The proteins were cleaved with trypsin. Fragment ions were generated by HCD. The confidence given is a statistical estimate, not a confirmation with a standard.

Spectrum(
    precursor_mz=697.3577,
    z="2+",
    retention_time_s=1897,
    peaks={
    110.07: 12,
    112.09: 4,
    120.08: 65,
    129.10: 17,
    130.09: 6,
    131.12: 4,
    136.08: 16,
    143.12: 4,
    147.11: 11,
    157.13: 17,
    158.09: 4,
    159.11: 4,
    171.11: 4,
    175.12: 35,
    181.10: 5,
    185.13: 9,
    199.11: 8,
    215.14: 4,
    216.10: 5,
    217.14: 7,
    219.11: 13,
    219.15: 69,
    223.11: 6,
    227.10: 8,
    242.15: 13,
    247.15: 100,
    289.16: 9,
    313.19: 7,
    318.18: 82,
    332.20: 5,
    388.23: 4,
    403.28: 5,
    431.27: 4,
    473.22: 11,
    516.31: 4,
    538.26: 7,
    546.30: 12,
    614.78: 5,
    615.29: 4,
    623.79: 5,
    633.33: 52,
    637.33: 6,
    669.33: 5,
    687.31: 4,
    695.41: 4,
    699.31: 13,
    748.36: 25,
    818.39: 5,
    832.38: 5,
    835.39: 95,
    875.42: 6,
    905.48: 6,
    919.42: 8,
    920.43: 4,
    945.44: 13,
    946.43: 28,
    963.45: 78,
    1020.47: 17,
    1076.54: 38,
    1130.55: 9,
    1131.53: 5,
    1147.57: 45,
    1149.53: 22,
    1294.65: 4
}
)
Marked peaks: 175.12 (y1), 289.16 (y2), 388.23 (y3), 546.30 (y5), 633.33 (y6), 748.36 (y7), 835.39 (y8), 963.45 (y9), 1076.54 (y10), 1147.57 (y11), 1294.65 (y12), 247.15 (b2), 318.18 (b3), 431.27 (b4), 158.09 (y1-NH3), 945.44 (y9-H2O), 946.43 (y9-NH3), 473.22 (y9-H2O²⁺), 1130.55 (y11-NH3), 219.15 (a2), 157.13 (internal AL-CO), 185.13 (internal AL), 216.10 (internal QS), 219.11 (internal FA), 242.15 (internal LQ), 313.19 (internal ALQ), 332.20 (internal FAL), 112.09 (imm R-NH3), 120.08 (imm F)
Leading candidate: VFALQSDSGTVNR [99%]
Formula: C59H96N18O21
Calculated monoisotopic mass: 1392.6997 Da
Error: +0.8 ppm
Share of listed intensity explained: 77%
Cleavages seen: 11 of 12
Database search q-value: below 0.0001
Measured neutral mass: 1392.701 Da
Residues the ladder does not order: G9-T10